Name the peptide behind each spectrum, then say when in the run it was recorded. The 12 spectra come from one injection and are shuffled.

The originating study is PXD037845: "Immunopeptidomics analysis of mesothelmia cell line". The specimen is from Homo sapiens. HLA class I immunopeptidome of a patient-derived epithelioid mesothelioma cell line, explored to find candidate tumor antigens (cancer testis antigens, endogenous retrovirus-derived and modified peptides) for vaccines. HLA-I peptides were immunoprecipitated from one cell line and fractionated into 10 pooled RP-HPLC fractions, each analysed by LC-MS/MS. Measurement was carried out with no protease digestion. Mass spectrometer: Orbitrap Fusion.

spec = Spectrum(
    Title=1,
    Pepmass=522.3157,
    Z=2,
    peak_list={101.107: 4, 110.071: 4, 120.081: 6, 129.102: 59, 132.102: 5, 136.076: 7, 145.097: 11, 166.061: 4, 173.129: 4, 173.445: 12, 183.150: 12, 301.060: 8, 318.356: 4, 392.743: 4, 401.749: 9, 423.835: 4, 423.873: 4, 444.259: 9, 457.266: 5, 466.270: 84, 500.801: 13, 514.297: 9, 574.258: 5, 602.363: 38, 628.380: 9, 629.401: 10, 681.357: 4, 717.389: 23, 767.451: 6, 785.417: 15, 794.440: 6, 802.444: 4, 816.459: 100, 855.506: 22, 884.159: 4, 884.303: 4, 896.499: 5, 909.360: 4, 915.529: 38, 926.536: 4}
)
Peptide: KVVDSIRNL
Probability correct: 99%
Peak identities: 101.11 (a1), 132.10 (y1), 602.36 (y5), 717.39 (y6), 816.46 (y7), 915.53 (y8)
RT: 60.3 min

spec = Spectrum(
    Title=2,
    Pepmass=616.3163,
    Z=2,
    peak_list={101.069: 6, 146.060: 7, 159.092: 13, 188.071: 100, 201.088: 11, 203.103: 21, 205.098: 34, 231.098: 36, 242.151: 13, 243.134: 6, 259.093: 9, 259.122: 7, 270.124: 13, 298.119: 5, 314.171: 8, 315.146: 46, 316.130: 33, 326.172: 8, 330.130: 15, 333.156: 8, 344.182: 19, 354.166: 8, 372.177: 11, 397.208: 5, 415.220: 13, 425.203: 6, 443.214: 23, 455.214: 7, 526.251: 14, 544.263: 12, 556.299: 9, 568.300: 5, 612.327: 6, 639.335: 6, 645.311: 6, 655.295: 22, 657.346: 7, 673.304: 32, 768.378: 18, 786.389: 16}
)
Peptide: TELAEELLQW
Probability correct: 99%
Peak identities: 159.09 (imm. W), 201.09 (int(AE)), 203.10 (a2), 205.10 (y1), 231.10 (b2), 242.15 (int(LQ)), 243.13 (int(EL)), 259.09 (int(EE)), 314.17 (int(ELA)), 315.15 (y2-H2O), 316.13 (y2-NH3), 326.17 (b3-H2O), 330.13 (int(AEE)), 333.16 (y2), 344.18 (b3), 354.17 (int(EEL-H2O)), 372.18 (int(EEL)), 397.21 (b4-H2O), 415.22 (b4), 443.21 (int(ELAE)), 526.25 (b5-H2O), 544.26 (b5), 645.31 (a6), 655.30 (b6-H2O), 673.30 (b6), 768.38 (b7-H2O), 786.39 (b7)
RT: 107.5 min

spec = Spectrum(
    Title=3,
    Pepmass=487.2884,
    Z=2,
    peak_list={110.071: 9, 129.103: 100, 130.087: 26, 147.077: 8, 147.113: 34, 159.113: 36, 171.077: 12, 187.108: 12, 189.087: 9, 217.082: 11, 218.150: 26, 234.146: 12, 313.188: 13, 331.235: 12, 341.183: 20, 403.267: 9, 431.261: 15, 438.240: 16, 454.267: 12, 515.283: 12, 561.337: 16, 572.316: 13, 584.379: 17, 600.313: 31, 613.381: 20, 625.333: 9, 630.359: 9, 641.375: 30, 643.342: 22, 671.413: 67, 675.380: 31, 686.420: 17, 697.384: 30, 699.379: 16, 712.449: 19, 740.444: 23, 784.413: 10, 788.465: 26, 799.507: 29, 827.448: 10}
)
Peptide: SSKSGPVIAK
Probability correct: 99%
Peak identities: 129.10 (y1-H2O), 130.09 (y1-NH3), 147.08 (a2), 147.11 (y1), 218.15 (y2), 331.24 (y3), 341.18 (int(SGPV)), 584.38 (y6), 625.33 (b7-H2O), 643.34 (b7), 671.41 (y7), 799.51 (y8)
RT: 19.2 min

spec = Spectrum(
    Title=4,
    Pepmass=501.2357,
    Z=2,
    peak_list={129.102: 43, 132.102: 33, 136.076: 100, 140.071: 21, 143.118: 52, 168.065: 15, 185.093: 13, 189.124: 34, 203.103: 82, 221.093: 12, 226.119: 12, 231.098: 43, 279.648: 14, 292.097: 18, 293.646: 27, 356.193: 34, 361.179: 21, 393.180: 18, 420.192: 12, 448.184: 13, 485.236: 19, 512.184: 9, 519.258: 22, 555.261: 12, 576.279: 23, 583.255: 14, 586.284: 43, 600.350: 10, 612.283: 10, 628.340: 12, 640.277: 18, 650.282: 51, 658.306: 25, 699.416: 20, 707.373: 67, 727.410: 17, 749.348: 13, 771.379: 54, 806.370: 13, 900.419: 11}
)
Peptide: TEKSGM[+15.9949]YGI
Probability correct: 99%
Peak identities: 132.10 (y1), 136.08 (imm. Y), 189.12 (y2), 203.10 (a2), 231.10 (b2), 292.10 (int(SGM[+15.9949])), 420.19 (int(KSGM[+15.9949])), 485.24 (b5-H2O), 586.28 (b6-CH4SO), 650.28 (b6), 707.37 (y7-CH4SO), 749.35 (b7-CH4SO), 771.38 (y7), 806.37 (b8-CH4SO), 900.42 (y8)
RT: 29.3 min

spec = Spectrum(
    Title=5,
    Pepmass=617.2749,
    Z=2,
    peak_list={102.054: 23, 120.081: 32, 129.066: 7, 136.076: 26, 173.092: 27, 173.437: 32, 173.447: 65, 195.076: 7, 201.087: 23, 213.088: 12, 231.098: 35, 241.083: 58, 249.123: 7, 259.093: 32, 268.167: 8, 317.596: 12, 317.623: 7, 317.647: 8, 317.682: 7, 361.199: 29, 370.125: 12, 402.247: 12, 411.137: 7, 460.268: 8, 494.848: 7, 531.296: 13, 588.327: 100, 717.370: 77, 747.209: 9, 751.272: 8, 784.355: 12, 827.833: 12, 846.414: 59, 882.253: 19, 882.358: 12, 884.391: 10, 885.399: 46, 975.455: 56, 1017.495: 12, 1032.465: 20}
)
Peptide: EEEEEGAVRW
Probability correct: 99%
Peak identities: 102.05 (a1), 129.07 (int(GA)), 231.10 (a2), 241.08 (b2-H2O), 259.09 (b2), 361.20 (y2), 370.13 (b3-H2O), 460.27 (y3), 588.33 (y5), 717.37 (y6), 846.41 (y7), 975.46 (y8)
RT: 44.4 min

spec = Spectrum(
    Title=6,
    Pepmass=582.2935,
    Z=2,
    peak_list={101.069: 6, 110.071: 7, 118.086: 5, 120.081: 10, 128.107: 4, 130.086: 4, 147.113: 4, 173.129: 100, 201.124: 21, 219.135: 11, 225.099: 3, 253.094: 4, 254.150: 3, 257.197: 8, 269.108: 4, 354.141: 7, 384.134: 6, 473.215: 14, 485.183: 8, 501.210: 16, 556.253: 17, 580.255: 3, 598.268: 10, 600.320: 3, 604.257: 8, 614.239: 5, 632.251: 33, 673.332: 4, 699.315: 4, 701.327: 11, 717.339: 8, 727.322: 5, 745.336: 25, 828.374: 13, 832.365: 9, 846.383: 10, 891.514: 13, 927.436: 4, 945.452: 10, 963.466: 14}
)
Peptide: TVFTDHMLTV
Probability correct: 99%
Peak identities: 110.07 (imm. H), 118.09 (y1), 120.08 (imm. F), 173.13 (a2), 201.12 (b2), 219.14 (y2), 225.10 (int(DH-CO)), 253.09 (int(DH)), 269.11 (int(HM)), 354.14 (int(TDH)), 384.13 (int(DHM)), 485.18 (int(TDHM)), 501.21 (int(FTDH)), 600.32 (y5), 673.33 (a6), 701.33 (b6), 832.37 (b7), 927.44 (b8-H2O), 945.45 (b8), 963.47 (y8)
RT: 70.1 min

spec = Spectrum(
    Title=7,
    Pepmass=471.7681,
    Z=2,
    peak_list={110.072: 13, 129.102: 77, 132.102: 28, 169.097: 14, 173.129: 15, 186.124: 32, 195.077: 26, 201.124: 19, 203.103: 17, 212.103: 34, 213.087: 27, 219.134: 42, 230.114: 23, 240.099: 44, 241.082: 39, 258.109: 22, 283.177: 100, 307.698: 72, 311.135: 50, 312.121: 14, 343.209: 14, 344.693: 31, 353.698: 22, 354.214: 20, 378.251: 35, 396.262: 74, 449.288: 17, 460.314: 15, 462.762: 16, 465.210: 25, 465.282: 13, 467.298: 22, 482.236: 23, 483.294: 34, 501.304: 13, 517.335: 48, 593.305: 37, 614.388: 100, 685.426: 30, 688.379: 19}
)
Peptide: QEAPGKLSL
Probability correct: 99%
Peak identities: 132.10 (y1), 169.10 (int(AP)), 186.12 (int(GK)), 201.12 (y2-H2O), 219.13 (y2), 230.11 (a2), 240.10 (b2-H2O), 241.08 (b2-NH3), 258.11 (b2), 283.18 (int(PGK)), 307.70 (y6²⁺), 311.14 (b3-H2O), 312.12 (b3-NH3), 353.70 (b7-H2O²⁺), 354.21 (int(APGK)), 396.26 (int(PGKL)), 460.31 (y4), 462.76 (parent-H2O²⁺), 465.21 (b5-H2O), 483.29 (int(PGKLS)), 517.34 (y5), 593.31 (b6-H2O), 614.39 (y6), 685.43 (y7)
RT: 38.5 min

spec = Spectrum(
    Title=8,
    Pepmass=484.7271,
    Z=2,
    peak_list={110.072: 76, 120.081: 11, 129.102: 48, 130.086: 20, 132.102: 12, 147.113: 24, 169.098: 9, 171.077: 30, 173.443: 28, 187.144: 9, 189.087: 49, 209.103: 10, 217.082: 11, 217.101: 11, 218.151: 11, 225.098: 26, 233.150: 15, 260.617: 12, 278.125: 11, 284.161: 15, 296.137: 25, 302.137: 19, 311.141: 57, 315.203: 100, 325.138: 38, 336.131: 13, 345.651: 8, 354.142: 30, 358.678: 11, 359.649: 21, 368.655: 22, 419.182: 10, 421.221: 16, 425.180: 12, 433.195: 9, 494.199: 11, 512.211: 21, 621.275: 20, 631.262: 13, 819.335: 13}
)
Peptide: SEHASHSTI
Probability correct: 99%
Peak identities: 110.07 (imm. H), 132.10 (y1), 189.09 (a2), 209.10 (int(HA)), 217.08 (b2), 225.10 (int(SH)), 233.15 (y2), 278.13 (int(HAS-H2O)), 296.14 (int(HAS)), 325.14 (b6²⁺), 336.13 (b3-H2O), 354.14 (b3), 359.65 (b7-H2O²⁺), 368.66 (b7²⁺), 419.18 (b8²⁺), 425.18 (b4), 433.20 (int(HASH)), 494.20 (b5-H2O), 512.21 (b5), 631.26 (b6-H2O), 819.34 (b8-H2O)
RT: 18.9 min

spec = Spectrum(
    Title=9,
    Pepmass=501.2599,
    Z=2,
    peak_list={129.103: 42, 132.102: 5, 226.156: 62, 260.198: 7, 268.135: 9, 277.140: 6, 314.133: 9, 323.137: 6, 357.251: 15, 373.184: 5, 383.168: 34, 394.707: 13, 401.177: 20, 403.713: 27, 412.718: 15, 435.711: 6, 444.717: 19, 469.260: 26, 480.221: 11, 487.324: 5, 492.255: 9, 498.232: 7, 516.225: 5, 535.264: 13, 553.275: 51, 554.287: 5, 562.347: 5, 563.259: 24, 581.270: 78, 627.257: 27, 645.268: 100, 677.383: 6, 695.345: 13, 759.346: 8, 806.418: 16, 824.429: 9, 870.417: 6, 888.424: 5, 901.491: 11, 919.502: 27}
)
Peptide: EDRPM[+15.9949]PKL
Probability correct: 99%
Peak identities: 132.10 (y1), 260.20 (y2), 314.13 (b5-H2O²⁺), 323.14 (b5²⁺), 357.25 (y3), 373.18 (a3), 383.17 (b3-H2O), 401.18 (b3), 435.71 (b7²⁺), 469.26 (parent-CH4SO²⁺), 480.22 (b4-H2O), 492.26 (parent-H2O²⁺), 498.23 (b4), 516.23 (int(DRPM[+15.9949])), 581.27 (b5-CH4SO), 627.26 (b5-H2O), 645.27 (b5), 806.42 (b7-CH4SO), 870.42 (b7)
RT: 27.6 min

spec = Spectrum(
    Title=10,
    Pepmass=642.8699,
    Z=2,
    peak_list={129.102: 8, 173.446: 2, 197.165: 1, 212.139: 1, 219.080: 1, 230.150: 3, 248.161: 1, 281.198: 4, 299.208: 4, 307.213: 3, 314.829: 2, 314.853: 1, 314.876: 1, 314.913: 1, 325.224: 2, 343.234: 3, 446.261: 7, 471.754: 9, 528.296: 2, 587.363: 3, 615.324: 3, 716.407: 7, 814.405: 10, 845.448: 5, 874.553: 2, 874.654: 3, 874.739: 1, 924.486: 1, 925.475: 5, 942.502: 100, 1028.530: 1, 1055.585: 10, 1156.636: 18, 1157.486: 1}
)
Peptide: KTIPEEQVRGK
Probability correct: 99%
Peak identities: 129.10 (y1-H2O), 212.14 (b2-H2O), 230.15 (b2), 325.22 (b3-H2O), 343.23 (b3), 471.75 (y8²⁺), 528.30 (y9²⁺), 587.36 (y5), 716.41 (y6), 845.45 (y7), 924.49 (y8-H2O), 925.48 (y8-NH3), 942.50 (y8), 1055.59 (y9), 1156.64 (y10)
RT: 21.7 min

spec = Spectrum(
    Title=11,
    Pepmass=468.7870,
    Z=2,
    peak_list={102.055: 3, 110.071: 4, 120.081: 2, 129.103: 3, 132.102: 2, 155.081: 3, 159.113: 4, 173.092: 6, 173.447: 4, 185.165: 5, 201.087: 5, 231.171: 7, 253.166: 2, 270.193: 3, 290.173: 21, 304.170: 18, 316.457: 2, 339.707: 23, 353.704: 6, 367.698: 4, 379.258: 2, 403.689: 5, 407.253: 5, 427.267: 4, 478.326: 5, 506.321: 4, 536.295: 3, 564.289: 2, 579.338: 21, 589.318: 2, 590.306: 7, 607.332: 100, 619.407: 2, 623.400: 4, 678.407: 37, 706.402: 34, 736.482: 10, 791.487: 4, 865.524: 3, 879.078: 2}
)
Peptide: AEIRHVLV
Probability correct: 98%
Peak identities: 102.06 (imm. E), 110.07 (imm. H), 173.09 (a2), 201.09 (b2), 231.17 (y2), 270.19 (int(IR)), 304.17 (b5²⁺), 353.70 (b6²⁺), 407.25 (int(IRH)), 506.32 (int(IRHV)), 536.30 (int(EIRH)), 579.34 (a5), 589.32 (b5-H2O), 590.31 (b5-NH3), 607.33 (b5), 623.40 (y5), 678.41 (a6), 706.40 (b6), 736.48 (y6), 865.52 (y7)
RT: 78.9 min

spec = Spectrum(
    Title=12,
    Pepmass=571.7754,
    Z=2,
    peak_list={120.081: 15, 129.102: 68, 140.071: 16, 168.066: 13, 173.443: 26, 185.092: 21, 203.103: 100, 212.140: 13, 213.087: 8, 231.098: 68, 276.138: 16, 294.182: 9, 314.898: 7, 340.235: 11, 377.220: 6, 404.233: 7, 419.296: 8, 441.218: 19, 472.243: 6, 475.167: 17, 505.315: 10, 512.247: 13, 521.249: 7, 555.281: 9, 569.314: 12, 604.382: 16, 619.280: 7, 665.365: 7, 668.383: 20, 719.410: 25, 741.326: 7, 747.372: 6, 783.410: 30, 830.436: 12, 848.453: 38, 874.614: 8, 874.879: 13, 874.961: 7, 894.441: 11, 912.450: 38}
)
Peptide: TEEDVKM[+15.9949]KF
Probability correct: 99%
Peak identities: 120.08 (imm. F), 203.10 (a2), 213.09 (b2-H2O), 231.10 (b2), 276.14 (int(KM[+15.9949])), 294.18 (y2), 377.22 (y3-CH4SO), 404.23 (int(KM[+15.9949]K)), 441.22 (y3), 472.24 (int(EDVK)), 475.17 (b4), 505.32 (y4-CH4SO), 512.25 (y8-H2O²⁺), 521.25 (y8²⁺), 569.31 (y4), 604.38 (y5-CH4SO), 668.38 (y5), 719.41 (y6-CH4SO), 783.41 (y6), 848.45 (y7-CH4SO), 894.44 (y7-H2O), 912.45 (y7)
RT: 24.6 min